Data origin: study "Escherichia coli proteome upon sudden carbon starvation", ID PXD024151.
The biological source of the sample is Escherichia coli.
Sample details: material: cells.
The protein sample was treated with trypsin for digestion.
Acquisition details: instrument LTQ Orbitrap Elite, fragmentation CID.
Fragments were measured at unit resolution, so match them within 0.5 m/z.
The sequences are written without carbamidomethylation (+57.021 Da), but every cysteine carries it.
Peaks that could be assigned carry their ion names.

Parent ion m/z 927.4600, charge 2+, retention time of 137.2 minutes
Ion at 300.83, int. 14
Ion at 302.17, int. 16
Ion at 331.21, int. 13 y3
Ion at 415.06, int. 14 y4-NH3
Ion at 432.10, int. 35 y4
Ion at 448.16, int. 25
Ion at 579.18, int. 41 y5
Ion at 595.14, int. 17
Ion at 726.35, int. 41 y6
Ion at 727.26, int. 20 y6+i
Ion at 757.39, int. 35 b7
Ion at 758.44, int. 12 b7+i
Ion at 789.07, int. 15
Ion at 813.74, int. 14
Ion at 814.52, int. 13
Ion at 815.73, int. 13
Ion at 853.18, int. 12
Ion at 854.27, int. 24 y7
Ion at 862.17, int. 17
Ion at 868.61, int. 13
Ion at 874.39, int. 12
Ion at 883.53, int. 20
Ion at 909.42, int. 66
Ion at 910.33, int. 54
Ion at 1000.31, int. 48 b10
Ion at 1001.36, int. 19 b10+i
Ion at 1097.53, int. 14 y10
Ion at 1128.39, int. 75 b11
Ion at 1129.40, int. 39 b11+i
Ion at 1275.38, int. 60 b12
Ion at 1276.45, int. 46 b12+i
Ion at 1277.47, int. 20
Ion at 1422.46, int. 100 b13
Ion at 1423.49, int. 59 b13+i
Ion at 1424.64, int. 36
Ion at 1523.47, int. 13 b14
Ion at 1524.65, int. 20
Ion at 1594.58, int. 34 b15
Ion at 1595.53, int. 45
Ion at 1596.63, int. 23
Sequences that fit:
  TADEALRDGAQFFTAQL (confidence 99%)
Molecular formula: C81H124N22O28
Calculated mass: 1852.8955 Da
Error: +5.3 ppm
Order not fixed by the main ion series: T1-R7, D8-A10, Q16-L17